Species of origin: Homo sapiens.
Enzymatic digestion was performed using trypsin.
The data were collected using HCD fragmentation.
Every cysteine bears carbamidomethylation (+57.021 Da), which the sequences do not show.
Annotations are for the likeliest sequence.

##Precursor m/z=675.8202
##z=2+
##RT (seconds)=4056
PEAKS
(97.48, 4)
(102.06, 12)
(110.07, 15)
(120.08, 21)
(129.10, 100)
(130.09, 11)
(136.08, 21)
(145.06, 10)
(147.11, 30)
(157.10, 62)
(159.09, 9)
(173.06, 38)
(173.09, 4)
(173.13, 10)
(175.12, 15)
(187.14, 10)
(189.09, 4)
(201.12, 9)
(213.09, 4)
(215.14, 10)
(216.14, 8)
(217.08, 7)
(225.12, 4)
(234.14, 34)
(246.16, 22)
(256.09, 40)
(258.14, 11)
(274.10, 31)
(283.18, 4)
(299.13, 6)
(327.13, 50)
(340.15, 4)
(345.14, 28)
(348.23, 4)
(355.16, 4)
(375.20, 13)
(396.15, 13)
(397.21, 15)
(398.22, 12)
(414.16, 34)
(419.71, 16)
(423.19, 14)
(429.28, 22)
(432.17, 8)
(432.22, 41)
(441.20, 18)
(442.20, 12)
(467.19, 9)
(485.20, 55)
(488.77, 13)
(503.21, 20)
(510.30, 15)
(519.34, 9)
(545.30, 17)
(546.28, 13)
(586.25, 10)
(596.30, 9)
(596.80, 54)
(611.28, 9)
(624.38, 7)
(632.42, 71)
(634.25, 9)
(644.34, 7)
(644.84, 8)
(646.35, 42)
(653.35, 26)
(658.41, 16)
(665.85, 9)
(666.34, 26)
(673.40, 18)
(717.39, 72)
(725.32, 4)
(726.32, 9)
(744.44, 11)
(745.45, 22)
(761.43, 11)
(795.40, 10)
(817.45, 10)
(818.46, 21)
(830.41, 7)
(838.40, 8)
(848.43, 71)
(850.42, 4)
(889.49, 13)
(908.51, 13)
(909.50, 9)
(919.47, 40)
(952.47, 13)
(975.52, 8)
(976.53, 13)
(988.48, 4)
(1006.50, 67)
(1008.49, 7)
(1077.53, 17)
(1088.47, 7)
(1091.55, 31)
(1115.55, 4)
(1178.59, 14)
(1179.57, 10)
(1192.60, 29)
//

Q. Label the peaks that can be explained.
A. y1 +R = 175.12 | y2 +A = 246.16 | y3 +E = 375.20 | y4 +G = 432.22 | y5 +L = 545.30 | y6 +T = 646.35 | y7 +A = 717.39 | y8 +M = 848.43 | y9 +A = 919.47 | y10 +S = 1006.50 | y11 +A = 1077.53 | y12 +T = 1178.59 | b1 +(+43.01)-E = 173.06 | b2 +T = 274.10 | b3 +A = 345.14 | b4 +S = 432.17 | b5 +A = 503.21 | b6 +M = 634.25 | y8-H2O = 830.41 | y10-H2O = 988.48 | b2-H2O = 256.09 | b3-H2O = 327.13 | b4-H2O = 414.16 | b5-H2O = 485.20 | a1 = 145.06 | internal TA = 173.09 | internal TL-CO = 187.14 | internal TL = 215.14 | Imm-E = 102.06

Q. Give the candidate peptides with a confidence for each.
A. (+43.01)-ETASAMATLGEAR
Est. probability: 0.99
Also possible: -

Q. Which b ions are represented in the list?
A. b1, b2, b3, b4, b5 and b6.

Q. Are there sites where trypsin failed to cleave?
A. There are none.